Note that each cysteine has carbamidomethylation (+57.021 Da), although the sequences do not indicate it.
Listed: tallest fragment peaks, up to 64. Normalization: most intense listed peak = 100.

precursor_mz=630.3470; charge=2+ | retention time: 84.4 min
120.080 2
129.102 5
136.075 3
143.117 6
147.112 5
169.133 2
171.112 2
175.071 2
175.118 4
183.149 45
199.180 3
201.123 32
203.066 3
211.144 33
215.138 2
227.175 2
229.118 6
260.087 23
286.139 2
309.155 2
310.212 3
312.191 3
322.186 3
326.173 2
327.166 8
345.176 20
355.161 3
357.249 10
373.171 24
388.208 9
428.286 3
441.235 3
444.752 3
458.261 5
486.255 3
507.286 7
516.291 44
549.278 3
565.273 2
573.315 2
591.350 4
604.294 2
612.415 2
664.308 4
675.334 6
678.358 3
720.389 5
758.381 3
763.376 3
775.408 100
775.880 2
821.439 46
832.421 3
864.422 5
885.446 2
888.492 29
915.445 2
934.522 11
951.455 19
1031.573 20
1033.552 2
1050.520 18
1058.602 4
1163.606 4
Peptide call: DIPITEYAPLK
How sure: almost certain, 99%
Lower-ranked matches: none close
Formula: C59H94N12O18 | Calculated mass: 1258.6809 Da | Mass error: -1.2 ppm | Intensity explained: 34% | Bonds covered: 8 of 10 | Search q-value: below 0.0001
Fragment matches:
120.080 2 ?
129.102 5 y1-H2O
136.075 3 imm. Y
143.117 6 ?
147.112 5 y1
169.133 2 ?
171.112 2 ?
175.071 2 ?
175.118 4 ?
183.149 45 ?
199.180 3 ?
201.123 32 a2
203.066 3 ?
211.144 33 ?
215.138 2 ?
227.175 2 ?
229.118 6 b2
260.087 23 ?
286.139 2 ?
309.155 2 ?
310.212 3 ?
312.191 3 int. PIT
322.186 3 ?
326.173 2 b3
327.166 8 ?
345.176 20 ?
355.161 3 ?
357.249 10 y3
373.171 24 ?
388.208 9 ?
428.286 3 y4
441.235 3 int. PITE
444.752 3 ?
458.261 5 ?
486.255 3 ?
507.286 7 y9-H2O(2+)
516.291 44 y9(2+)
549.278 3 ?
565.273 2 ?
573.315 2 ?
591.350 4 y5
604.294 2 int. PITEY
612.415 2 ?
664.308 4 ?
675.334 6 int. PITEYA
678.358 3 ?
720.389 5 y6
758.381 3 ?
763.376 3 ?
775.408 100 ?
775.880 2 ?
821.439 46 y7
832.421 3 ?
864.422 5 ?
885.446 2 ?
888.492 29 ?
915.445 2 ?
934.522 11 y8
951.455 19 ?
1031.573 20 y9
1033.552 2 ?
1050.520 18 ?
1058.602 4 ?
1163.606 4 ?
Likely also present: SDGIIPLNEFR, 2+, precursor 630.83. Ions: 175.118 y1, 203.066 b2, 260.087 b3, 322.186 y2, 373.171 b4, 486.255 b5, 565.273 y4, 678.358 y5, 775.408 y6, 888.492 y7, 1058.602 y9

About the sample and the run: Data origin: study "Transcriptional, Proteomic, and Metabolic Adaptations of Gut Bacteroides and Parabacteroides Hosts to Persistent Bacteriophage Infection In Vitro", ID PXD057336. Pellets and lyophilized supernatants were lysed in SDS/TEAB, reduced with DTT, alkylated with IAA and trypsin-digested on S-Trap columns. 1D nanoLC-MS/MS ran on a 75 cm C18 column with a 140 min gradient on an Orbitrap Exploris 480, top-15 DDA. The digest was prepared with trypsin. Spectra were recorded on Orbitrap Exploris 480 using HCD fragmentation.